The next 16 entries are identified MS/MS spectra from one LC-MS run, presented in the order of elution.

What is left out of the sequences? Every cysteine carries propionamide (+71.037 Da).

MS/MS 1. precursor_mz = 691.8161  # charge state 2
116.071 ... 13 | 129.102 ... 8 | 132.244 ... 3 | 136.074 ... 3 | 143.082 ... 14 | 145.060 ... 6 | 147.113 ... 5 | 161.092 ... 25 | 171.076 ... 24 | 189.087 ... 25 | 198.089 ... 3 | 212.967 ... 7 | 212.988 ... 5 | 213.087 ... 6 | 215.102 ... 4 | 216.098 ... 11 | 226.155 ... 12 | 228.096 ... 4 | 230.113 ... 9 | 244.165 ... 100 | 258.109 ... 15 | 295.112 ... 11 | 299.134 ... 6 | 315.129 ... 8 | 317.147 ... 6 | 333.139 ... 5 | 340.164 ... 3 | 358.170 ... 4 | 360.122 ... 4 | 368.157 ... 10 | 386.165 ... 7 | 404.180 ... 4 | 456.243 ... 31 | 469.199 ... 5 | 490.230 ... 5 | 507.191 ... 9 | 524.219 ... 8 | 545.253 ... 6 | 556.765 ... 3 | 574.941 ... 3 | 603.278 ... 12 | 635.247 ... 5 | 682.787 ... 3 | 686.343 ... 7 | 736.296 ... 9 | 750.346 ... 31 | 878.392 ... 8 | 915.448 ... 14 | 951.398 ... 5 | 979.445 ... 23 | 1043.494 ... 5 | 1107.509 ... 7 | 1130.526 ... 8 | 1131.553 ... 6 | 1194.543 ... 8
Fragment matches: 147.113 y1 +K, 244.165 y2 +P, 456.243 y4 +PD, 603.278 y5 +M(ox), 750.346 y6 +F, 979.445 y8 +TQ, 490.230 y8++, 1107.509 y10 +GA, 1194.543 y11 +S, 189.087 b2 +ST, 333.139 b4 +SG, 404.180 b5 +A, 129.102 y1-H2O, 226.155 y2-H2O, 915.448 y8-CH4SO, 545.253 y10-H2O++, 171.076 b2-H2O, 258.109 b3-H2O, 315.129 b4-H2O, 386.165 b5-H2O, 161.092 a2, 145.060 int(SG), 198.089 int(SGA-H2O), 213.087 int(PD), 216.098 int(SGA), 230.113 int(TQ), 295.112 int(FM(ox)), 317.147 int(TSGA), 358.170 int(GATQ), 360.122 int(M(ox)PD), 507.191 int(FM(ox)PD), 524.219 int(TQFM(ox))
Assignment: STSGATQFM(ox)PDPK, confident
Modifications: oxidation on M9
Calculated monoisotopic mass: 1381.6184 Da
Backbone bonds with an ion: 9 of 12

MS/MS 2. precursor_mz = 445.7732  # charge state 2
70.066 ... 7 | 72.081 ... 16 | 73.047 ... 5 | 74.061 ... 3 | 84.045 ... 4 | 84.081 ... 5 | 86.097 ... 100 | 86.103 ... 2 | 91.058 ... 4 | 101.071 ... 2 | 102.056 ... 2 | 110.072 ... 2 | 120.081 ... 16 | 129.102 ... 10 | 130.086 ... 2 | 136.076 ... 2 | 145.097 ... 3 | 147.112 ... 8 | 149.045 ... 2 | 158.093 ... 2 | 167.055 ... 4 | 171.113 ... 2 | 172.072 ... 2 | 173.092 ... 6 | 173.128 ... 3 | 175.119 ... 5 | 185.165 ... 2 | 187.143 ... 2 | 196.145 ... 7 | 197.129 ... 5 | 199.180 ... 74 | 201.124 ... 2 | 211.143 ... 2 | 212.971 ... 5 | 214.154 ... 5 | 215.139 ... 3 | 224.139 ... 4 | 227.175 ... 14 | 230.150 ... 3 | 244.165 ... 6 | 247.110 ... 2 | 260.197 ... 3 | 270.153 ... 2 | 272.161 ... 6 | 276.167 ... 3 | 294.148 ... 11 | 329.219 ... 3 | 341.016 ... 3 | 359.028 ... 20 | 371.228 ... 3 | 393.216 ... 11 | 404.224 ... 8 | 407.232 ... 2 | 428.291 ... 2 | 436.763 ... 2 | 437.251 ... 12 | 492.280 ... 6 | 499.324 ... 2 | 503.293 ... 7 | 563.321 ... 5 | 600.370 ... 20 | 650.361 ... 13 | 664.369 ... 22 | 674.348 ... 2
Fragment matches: 147.112 y1 +K, 294.148 y2 +M(ox), 393.216 y3 +V, 492.280 y4 +V, 563.321 y5 +A, 664.369 y6 +T, 227.175 b2 +LI, 129.102 y1-H2O, 130.086 y1-NH3, 230.150 y2-CH4SO, 329.219 y3-CH4SO, 499.324 y5-CH4SO, 600.370 y6-CH4SO, 199.180 a2, 436.763 parent-H2O++, 145.097 int(TA-CO), 171.113 int(AV), 173.092 int(TA), 187.143 int(IT-CO), 197.129 int(IT-H2O), 215.139 int(IT), 247.110 int(VM(ox)), 272.161 int(TAV), 371.228 int(TAVV), 72.081 imm V, 74.061 imm T, 84.081 imm K-NH3, 86.097 imm L/I
Assignment: LITAVVM(ox)K, confident
Modifications: oxidation on M7
Calculated monoisotopic mass: 889.5307 Da
Backbone bonds with an ion: 6 of 7
Protein's organism: Bos taurus

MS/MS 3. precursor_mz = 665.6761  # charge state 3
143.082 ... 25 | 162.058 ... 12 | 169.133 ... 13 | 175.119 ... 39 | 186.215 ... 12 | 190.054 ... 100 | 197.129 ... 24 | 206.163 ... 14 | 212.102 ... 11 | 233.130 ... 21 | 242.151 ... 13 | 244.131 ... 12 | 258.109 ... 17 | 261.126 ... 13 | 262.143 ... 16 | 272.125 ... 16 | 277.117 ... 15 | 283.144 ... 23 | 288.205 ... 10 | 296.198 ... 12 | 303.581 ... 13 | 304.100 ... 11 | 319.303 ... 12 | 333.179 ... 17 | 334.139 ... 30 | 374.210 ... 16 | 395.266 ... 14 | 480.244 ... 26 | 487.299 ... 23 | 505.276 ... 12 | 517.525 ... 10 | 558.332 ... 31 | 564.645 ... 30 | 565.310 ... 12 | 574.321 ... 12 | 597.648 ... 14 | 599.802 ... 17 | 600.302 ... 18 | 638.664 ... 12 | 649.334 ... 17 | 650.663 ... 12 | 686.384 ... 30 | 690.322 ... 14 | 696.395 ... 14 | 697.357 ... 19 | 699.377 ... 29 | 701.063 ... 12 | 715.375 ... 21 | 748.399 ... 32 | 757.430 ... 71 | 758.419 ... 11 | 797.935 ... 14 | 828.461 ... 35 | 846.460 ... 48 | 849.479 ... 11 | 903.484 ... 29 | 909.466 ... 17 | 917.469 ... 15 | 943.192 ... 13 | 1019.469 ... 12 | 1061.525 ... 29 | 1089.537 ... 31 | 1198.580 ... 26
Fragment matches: 175.119 y1 +R, 505.276 y4 +SKD, 1061.525 y11, 1198.580 y12 +H, 599.802 y12++, 649.334 y13++ +V, 748.399 y15++ +VV, 797.935 y16++ +V, 846.460 y17++ +P, 564.645 y17+++, 903.484 y18++ +N, 190.054 b1 +(ac)-M(ox), 304.100 b2 +N, 244.131 y4-H2O++, 715.375 y6-NH3, 917.469 b8-NH3, 162.058 a1, 296.198 int(PVV), 395.266 int(PVVV), 600.302 y12++ iso1
Assignment: (ac)-M(ox)NPVVVVHGGGASNISKDR, confident
Modifications: acetylation on the N-terminus and oxidation on M1
Calculated monoisotopic mass: 1994.0004 Da
Backbone bonds with an ion: 9 of 18
Protein's organism: Bos taurus

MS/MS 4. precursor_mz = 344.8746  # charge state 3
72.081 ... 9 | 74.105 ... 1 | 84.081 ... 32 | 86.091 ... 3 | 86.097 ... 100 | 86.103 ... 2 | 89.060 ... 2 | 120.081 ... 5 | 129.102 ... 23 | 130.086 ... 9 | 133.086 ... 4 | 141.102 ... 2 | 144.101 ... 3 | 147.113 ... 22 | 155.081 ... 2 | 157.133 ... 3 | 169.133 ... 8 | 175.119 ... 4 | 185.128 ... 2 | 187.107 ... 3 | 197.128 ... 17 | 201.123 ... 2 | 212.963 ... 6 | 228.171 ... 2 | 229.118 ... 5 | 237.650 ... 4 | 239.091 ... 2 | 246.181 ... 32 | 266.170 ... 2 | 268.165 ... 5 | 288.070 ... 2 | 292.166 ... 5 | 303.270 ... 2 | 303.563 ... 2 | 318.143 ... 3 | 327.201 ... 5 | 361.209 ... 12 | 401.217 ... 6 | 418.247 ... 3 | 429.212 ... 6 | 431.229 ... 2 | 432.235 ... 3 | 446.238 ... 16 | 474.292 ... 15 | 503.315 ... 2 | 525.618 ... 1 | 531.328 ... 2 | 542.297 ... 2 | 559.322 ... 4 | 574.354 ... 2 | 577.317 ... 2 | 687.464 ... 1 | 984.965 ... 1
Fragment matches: 147.113 y1 +K, 246.181 y2 +V, 361.209 y3 +D, 474.292 y4 +L, 237.650 y4++, 292.166 b2 +KY, 446.238 b4 +PG, 559.322 b5 +I, 129.102 y1-H2O, 130.086 y1-NH3, 228.171 y2-H2O, 429.212 b4-NH3, 542.297 b5-NH3, 418.247 a4, 531.328 a5, 155.081 int(PG), 201.123 int(LD-CO), 229.118 int(LD), 268.165 int(PGI), 318.143 int(YPG), 431.229 int(YPGI), 72.081 imm V, 84.081 imm K-NH3, 86.097 imm L/I
Assignment: KYPGILDVK, confident
Modifications: none
Calculated monoisotopic mass: 1031.6015 Da
Backbone bonds with an ion: 6 of 8
Protein's organism: Bos taurus

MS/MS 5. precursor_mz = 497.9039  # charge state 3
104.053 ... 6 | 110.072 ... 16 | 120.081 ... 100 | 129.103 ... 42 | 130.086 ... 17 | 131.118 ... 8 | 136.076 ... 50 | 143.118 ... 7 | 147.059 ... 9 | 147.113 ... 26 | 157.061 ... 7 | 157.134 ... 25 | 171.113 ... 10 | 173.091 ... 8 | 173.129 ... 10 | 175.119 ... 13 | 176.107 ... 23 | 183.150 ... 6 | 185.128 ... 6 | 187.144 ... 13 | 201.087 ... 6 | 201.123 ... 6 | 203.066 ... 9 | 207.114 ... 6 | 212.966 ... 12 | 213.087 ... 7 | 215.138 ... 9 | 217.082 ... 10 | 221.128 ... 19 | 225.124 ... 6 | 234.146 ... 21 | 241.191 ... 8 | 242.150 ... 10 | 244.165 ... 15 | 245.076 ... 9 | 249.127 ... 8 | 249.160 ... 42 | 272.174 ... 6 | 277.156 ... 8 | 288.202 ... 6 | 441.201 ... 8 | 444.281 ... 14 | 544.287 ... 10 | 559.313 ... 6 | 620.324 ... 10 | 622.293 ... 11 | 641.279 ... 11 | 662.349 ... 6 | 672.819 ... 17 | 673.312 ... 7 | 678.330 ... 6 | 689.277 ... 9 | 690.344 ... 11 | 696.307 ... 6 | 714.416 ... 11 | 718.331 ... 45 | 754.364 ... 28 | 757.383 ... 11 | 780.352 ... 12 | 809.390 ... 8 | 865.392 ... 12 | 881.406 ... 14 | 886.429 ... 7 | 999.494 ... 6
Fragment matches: 147.113 y1 +K, 234.146 y2 +S, 620.324 y6, 757.383 y7 +H, 886.429 y8 +E, 622.293 y11++ +DEL, 672.819 y12++ +T, 249.127 b2 +FT, 129.103 y1-H2O, 130.086 y1-NH3, 221.128 a2, 110.072 imm H, 120.081 imm F
Assignment: FTDELEHVESASK, confident
Modifications: none
Calculated monoisotopic mass: 1490.6889 Da
Backbone bonds with an ion: 7 of 12
Protein's organism: Bos taurus

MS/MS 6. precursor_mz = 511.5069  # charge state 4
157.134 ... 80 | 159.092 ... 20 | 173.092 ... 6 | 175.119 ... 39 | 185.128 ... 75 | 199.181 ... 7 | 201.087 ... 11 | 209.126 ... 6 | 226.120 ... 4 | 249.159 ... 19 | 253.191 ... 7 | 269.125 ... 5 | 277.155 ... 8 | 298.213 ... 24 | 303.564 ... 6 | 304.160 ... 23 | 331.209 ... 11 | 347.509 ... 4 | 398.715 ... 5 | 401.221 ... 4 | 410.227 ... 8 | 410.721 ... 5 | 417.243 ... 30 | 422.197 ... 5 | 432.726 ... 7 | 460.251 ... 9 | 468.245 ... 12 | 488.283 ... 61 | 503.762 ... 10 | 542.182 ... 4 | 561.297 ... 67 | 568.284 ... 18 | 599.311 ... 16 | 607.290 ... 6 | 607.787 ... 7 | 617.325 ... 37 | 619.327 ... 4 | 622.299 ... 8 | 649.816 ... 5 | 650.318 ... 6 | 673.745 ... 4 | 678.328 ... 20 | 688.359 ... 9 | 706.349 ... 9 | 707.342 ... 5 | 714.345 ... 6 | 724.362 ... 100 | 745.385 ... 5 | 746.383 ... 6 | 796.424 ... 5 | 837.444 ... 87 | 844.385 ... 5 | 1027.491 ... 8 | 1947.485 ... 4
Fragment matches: 175.119 y1 +R, 304.160 y2 +E, 417.243 y3 +L, 209.126 y3++, 488.283 y4 +A, 617.325 y5 +E, 688.359 y6 +A, 745.385 y7 +G, 432.726 b9++, 468.245 b10++ +A, 503.762 b11++ +A, 568.284 b12++ +E, 649.816 b13++ +Y, 678.328 b14++ +G, 599.311 y5-H2O, 159.092 imm W, 650.318 b13++ iso1
Assignment: AAWGKVGGHAAEYGAEALER, confident
Modifications: none
Calculated monoisotopic mass: 2041.9970 Da
Backbone bonds with an ion: 11 of 19

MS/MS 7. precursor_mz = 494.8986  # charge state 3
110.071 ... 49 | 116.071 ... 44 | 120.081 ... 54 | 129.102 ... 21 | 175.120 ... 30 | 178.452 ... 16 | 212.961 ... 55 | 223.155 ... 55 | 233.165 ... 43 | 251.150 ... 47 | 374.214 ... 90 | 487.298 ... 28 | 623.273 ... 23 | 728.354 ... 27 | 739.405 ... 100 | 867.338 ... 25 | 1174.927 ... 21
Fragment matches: 175.120 y1 +R, 374.214 y3 +AQ, 487.298 y4 +L, 623.273 b6, 867.338 b8 +ED, 110.071 imm H
Assignment: DDVHGVEDELAQR, fairly confident
Modifications: none
Calculated monoisotopic mass: 1481.6746 Da
Backbone bonds with an ion: 5 of 12
Protein's organism: Bos taurus

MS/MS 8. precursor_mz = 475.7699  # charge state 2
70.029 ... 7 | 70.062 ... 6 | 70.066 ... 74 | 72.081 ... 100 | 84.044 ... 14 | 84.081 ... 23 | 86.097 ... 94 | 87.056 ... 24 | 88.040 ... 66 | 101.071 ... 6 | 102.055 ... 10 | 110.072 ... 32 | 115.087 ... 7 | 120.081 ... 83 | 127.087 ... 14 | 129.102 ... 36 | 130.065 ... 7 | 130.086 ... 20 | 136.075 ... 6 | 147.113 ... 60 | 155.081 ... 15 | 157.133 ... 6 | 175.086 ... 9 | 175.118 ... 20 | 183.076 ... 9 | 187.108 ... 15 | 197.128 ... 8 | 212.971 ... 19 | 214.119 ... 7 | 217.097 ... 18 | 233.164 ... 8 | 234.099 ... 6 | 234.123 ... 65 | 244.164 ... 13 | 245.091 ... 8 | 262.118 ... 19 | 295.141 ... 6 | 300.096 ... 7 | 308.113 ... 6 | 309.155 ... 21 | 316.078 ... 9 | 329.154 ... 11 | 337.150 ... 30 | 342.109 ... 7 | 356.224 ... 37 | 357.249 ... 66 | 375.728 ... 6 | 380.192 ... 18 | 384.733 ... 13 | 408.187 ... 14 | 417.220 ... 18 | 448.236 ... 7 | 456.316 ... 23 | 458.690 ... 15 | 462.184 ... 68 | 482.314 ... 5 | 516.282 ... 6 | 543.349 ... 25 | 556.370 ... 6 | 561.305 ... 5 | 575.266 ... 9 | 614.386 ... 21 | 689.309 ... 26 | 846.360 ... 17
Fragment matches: 147.113 y1 +K, 357.249 y3 +PL, 456.316 y4 +V, 543.349 y5 +S, 614.386 y6 +A, 356.224 y7++ +P, 384.733 y8++ +G, 183.076 b2 +(pyro)-QA, 337.150 b4 +GP, 408.187 b5 +A, 129.102 y1-H2O, 130.086 y1-NH3, 375.728 y8-H2O++, 84.044 a1, 155.081 a2, 309.155 a4, 380.192 a5, 187.108 int(SV), 197.128 int(VP), 70.066 imm P, 72.081 imm V, 84.081 imm K-NH3, 86.097 imm L/I, 101.071 imm Q
Assignment: (pyro)-QAGPASVPLK, confident
Modifications: cyclisation to pyroglutamate on the N-terminus
Calculated monoisotopic mass: 949.5233 Da
Backbone bonds with an ion: 7 of 9
Protein's organism: Bos taurus

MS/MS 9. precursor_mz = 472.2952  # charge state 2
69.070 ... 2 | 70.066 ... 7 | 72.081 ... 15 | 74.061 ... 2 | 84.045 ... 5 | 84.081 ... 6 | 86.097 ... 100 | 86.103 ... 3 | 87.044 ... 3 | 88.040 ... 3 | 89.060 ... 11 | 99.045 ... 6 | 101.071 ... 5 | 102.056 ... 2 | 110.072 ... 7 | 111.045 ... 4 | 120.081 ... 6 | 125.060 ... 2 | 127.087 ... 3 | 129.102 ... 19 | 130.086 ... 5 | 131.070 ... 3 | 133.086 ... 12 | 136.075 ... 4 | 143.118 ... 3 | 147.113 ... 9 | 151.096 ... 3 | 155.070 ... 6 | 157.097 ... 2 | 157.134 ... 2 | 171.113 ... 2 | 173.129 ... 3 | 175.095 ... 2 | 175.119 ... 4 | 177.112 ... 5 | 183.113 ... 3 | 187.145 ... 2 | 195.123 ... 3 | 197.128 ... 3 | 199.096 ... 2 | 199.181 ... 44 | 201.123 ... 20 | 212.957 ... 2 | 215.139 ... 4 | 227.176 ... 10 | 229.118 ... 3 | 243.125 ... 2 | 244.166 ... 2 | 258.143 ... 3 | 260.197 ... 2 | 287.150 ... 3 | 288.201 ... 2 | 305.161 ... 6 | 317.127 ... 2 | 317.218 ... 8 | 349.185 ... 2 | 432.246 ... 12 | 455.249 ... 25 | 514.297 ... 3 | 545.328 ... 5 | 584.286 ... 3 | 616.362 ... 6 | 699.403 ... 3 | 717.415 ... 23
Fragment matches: 147.113 y1 +K, 244.166 y2 +P, 432.246 y4 +TS, 545.328 y5 +L, 616.362 y6 +A, 717.415 y7 +T, 227.176 b2 +IL, 129.102 y1-H2O, 130.086 y1-NH3, 699.403 y7-H2O, 199.181 a2, 187.145 int(LT-CO), 197.128 int(LT-H2O), 215.139 int(LT), 70.066 imm P, 74.061 imm T, 84.081 imm K-NH3, 86.097 imm L/I
Assignment: ILTALTSPK, confident
Modifications: none
Calculated monoisotopic mass: 942.5750 Da
Backbone bonds with an ion: 6 of 8
Protein's organism: Bos taurus

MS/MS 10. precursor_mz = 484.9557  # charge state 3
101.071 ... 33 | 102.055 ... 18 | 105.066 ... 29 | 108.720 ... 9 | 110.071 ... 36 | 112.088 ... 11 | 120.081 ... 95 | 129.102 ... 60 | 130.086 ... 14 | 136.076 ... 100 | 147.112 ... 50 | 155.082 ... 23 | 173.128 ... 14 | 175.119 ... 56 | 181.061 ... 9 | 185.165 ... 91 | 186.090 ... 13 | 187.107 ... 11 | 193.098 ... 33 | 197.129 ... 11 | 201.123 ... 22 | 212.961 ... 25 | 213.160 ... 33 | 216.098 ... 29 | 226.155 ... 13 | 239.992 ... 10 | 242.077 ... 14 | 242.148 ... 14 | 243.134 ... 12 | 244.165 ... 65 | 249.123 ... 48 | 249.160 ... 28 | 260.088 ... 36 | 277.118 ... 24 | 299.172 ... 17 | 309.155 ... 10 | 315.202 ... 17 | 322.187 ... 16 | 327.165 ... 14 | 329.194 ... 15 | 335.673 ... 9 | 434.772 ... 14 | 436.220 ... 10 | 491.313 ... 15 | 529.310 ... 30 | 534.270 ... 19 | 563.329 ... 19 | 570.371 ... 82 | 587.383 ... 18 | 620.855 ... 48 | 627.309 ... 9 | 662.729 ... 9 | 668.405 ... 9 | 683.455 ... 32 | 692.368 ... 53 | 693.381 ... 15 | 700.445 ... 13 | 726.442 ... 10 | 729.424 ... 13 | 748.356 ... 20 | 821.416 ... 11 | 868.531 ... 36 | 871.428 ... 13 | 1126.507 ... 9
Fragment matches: 175.119 y1 +R, 570.371 y5, 683.455 y6 +L, 868.531 y8 +GQ, 434.772 y8++, 491.313 y9++ +L, 620.855 y12++ +SGD, 213.160 b2 +VL, 185.165 a2, 242.077 int(SGD-H2O), 260.088 int(SGD), 299.172 int(LGQ), 101.071 imm Q, 112.088 imm R-NH3
Assignment: VLSGDLGQLPAKVR, fairly confident
Modifications: none
Calculated monoisotopic mass: 1451.8460 Da
Backbone bonds with an ion: 6 of 13
Protein's organism: Bos taurus

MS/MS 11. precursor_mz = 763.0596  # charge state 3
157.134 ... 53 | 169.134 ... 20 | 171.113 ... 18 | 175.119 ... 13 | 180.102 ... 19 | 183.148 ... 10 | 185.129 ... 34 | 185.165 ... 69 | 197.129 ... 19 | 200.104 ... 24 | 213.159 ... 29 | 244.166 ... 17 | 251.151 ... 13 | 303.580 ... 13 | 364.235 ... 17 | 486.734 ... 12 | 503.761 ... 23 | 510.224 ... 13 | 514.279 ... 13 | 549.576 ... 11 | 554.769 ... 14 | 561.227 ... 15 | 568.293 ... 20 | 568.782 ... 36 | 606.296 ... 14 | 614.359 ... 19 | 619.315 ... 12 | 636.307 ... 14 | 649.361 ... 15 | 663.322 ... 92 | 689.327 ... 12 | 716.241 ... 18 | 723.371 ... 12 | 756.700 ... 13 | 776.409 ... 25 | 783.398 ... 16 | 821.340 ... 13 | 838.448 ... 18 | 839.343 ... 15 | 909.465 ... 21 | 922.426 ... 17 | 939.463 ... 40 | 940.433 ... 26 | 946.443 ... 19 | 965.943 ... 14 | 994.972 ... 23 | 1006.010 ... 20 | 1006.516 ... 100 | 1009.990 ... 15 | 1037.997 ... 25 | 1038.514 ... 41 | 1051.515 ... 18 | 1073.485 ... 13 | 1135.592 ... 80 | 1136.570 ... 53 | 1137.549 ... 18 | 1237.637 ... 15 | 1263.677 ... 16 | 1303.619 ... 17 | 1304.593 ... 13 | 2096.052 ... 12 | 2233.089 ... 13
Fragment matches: 175.119 y1 +R, 606.296 y6, 663.322 y7 +G, 776.409 y8 +L, 939.463 y9 +Y, 1038.514 y10 +V, 1135.592 y11 +P, 568.293 y11++, 1037.997 y19++, 213.159 b2 +VI, 1051.515 b9, 922.426 y9-NH3, 2096.052 b20-NH3, 185.165 a2
Assignment: VIPSIQHM(ox)ETPVYLGATAGMR, fairly confident
Modifications: oxidation on M8
Calculated monoisotopic mass: 2286.1501 Da
Backbone bonds with an ion: 9 of 20
Protein's organism: Bos taurus

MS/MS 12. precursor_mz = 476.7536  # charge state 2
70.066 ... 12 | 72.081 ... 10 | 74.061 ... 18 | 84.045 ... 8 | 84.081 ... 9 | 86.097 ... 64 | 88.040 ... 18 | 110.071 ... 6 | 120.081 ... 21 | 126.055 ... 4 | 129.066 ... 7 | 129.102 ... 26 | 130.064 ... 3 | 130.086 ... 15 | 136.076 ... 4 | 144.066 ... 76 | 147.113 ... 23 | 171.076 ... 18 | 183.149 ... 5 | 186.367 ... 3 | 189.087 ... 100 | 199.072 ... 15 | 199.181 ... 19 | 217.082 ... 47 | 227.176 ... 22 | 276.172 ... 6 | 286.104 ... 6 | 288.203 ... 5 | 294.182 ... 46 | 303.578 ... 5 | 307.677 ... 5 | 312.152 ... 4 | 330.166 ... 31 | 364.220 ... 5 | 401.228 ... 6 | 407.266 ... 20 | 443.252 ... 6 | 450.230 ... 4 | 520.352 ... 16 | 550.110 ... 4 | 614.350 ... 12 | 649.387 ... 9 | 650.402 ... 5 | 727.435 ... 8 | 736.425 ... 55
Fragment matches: 147.113 y1 +K, 294.182 y2 +F, 407.266 y3 +L, 520.352 y4 +L, 649.387 y5 +E, 736.425 y6 +S, 217.082 b2 +DT, 129.102 y1-H2O, 130.086 y1-NH3, 276.172 y2-H2O, 199.072 b2-H2O, 286.104 b3-H2O, 88.040 a1, 189.087 a2, 199.181 int(LL-CO), 227.176 int(LL), 330.166 int(SEL), 443.252 int(SELL), 74.061 imm T, 84.045 imm E-H2O, 84.081 imm K-NH3, 86.097 imm L/I, 120.081 imm F
Assignment: DTSELLFK, confident
Modifications: none
Calculated monoisotopic mass: 951.4913 Da
Backbone bonds with an ion: 6 of 7
Protein's organism: Bos taurus

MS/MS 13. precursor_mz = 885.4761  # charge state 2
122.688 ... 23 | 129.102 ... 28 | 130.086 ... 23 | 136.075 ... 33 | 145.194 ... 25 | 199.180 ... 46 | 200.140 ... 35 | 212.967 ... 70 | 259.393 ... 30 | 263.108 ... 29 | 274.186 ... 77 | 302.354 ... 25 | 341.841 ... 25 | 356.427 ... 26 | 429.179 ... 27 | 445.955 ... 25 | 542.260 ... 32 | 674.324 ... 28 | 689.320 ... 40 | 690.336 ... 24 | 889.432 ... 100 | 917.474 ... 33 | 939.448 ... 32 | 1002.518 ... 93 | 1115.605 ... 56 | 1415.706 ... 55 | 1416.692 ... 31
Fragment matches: 274.186 y2 +VR, 689.320 y6, 889.432 y8 +TV, 1002.518 y9 +L, 1115.605 y10 +I, 1415.706 y13 +GDQ, 199.180 a2
Assignment: LLQGDQILTVNGEDVR, fairly confident
Modifications: none
Calculated monoisotopic mass: 1768.9319 Da
Backbone bonds with an ion: 6 of 15
Protein's organism: Bos taurus

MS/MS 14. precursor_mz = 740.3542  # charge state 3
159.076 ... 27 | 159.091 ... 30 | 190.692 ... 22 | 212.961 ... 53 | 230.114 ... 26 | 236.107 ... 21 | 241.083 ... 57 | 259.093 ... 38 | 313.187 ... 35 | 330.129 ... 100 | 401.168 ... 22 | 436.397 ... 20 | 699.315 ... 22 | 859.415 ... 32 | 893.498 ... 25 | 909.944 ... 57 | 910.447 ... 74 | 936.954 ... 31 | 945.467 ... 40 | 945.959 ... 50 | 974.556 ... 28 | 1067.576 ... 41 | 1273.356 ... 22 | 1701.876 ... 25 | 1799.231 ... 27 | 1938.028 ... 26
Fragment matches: 974.556 y8, 859.415 y15++, 909.944 y16++ +T, 945.467 y17++ +A, 259.093 b2 +(ac)-TD, 330.129 b3 +A, 401.168 b4 +A, 936.954 y17-NH3++, 241.083 b2-H2O, 910.447 y16++ iso1
Assignment: (ac)-TDAATANGDDRDPEIELFVK, fairly confident
Modifications: acetylation on the N-terminus
Calculated monoisotopic mass: 2218.0390 Da
Backbone bonds with an ion: 5 of 19
Protein's organism: Bos taurus

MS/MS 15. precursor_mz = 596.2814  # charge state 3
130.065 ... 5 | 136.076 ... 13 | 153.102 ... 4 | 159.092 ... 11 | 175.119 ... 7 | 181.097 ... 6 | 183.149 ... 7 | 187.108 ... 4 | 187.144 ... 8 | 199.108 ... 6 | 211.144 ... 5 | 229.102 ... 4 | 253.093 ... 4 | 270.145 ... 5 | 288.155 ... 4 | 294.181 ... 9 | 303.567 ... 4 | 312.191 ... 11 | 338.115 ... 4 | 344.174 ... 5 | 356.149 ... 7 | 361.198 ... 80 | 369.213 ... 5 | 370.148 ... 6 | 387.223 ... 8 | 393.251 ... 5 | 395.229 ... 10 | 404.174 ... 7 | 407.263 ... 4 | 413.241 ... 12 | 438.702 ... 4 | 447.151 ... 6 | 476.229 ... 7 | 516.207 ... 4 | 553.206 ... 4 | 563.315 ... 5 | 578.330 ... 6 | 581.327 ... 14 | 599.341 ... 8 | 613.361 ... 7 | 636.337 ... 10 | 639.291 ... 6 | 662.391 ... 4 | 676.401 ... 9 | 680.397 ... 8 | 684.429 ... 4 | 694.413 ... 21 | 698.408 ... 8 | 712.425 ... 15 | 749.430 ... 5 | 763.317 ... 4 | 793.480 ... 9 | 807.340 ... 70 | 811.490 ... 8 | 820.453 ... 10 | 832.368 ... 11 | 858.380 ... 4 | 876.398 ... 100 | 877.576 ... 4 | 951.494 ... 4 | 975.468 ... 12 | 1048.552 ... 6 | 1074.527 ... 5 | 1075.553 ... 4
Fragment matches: 636.337 y6, 749.430 y7 +I, 820.453 y8 +A, 951.494 y9 +M, 1048.552 y10 +P, 338.115 b2 +YC, 553.206 b4 +NT, 288.155 y3-NH3, 136.076 imm Y, 159.092 imm W
Assignment: YCNTWPMAISMLASK, fairly confident
Modifications: only the fixed ones
Calculated monoisotopic mass: 1785.8252 Da
Backbone bonds with an ion: 7 of 14
Protein's organism: Bos taurus

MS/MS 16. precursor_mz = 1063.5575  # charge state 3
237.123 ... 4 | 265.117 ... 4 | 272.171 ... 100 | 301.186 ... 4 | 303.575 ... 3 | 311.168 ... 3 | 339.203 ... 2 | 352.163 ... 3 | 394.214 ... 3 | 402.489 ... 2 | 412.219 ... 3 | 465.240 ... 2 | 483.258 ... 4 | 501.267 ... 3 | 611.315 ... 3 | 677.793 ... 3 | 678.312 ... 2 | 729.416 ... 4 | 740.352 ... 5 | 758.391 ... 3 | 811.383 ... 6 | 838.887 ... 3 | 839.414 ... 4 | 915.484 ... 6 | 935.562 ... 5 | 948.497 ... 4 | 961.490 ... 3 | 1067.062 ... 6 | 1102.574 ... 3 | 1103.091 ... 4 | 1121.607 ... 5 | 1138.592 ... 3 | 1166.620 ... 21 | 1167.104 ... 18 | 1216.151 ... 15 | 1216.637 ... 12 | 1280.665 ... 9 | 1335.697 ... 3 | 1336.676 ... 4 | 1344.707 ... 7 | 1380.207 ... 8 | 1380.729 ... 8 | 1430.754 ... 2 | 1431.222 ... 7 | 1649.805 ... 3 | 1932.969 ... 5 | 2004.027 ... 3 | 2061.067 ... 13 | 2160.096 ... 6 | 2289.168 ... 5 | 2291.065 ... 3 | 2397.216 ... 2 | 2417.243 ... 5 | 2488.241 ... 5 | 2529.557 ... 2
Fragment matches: 272.171 y2 +PR, 1336.676 y13, 1067.062 y21++, 1102.574 y22++ +A, 1166.620 y24++ +GA, 1216.151 y25++ +V, 1280.665 y26++ +E, 1344.707 y27++ +Q, 1380.207 y28++ +A, 1430.754 y29++ +T, 501.267 b6, 1335.697 y27-H2O++, 311.168 b4-H2O, 412.219 b5-H2O, 483.258 b6-H2O, 611.315 b7-H2O, 740.352 b8-H2O, 839.414 b9-H2O
Assignment: AGSLTAQEVGAALVSLLAEAEAEAARPGAPDPR, fairly confident
Modifications: none
Calculated monoisotopic mass: 3187.6473 Da
Backbone bonds with an ion: 10 of 32
Protein's organism: Bos taurus

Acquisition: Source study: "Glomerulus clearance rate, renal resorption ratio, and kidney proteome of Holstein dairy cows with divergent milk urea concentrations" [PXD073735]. The specimen is from Bos taurus. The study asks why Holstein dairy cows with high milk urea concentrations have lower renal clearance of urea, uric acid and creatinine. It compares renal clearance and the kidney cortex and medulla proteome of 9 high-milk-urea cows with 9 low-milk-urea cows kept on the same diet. Experimental condition: strain: German Holstein; material: kidney cortex and medulla; medium: total mixed ration, 15% crude protein. Cleaved with trypsin. Run on Q Exactive HF.